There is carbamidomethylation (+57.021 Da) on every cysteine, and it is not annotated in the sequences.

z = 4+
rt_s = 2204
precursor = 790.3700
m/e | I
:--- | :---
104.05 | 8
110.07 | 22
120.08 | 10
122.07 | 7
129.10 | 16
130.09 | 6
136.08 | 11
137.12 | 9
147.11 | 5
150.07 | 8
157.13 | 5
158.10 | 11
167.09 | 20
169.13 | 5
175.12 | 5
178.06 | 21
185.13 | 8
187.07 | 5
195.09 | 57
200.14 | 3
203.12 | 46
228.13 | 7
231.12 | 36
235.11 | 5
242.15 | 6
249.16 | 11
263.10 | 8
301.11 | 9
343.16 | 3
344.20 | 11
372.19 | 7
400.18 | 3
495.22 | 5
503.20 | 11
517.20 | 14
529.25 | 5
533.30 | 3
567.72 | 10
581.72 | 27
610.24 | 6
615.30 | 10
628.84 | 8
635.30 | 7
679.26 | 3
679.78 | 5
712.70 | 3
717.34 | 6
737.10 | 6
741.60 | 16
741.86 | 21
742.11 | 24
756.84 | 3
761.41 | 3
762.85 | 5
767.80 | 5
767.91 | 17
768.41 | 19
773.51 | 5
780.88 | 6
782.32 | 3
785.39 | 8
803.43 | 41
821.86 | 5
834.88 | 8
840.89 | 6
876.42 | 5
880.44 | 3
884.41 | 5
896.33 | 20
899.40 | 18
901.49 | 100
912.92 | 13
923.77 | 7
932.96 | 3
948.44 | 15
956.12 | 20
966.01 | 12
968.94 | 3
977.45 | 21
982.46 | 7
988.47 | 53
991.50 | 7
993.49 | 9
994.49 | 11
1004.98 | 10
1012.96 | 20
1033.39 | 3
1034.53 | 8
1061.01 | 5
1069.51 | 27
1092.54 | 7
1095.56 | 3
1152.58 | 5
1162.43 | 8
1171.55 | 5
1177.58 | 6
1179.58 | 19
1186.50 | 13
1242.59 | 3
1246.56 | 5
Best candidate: GHPPGQ(deam)DDGGGDHEPVPSLRGPPTTAVPCPR [more likely than not, 80%]; alternatively GHPPGQDDGGGDHEPVPSLRGPPTTAVPCPR picked at isotope +1 [less likely, 10%]
A deamidated peptide is hard to tell from a heavier isotope of the unmodified one.
Taxon: Homo sapiens
Ions assigned (best match): 110.07: immonium H | 167.09: a2 | 175.12: y1 | 195.09: b2 | 529.25: y4 | 785.39: y23(3+) | 803.43: y15(2+) | 901.49: y17(2+) | 966.01: y18(2+) | 1034.53: y19(2+) | 1095.56: y10 | 1152.58: y11 | 1177.58: y23(2+)

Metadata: Material from Homo sapiens was analysed. The sample: strain: HEK293; material: cells; extract: total proteome; method: SILAC labelling; fraction: 08. Enzymatic digestion was performed using trypsin. These are HCD spectra.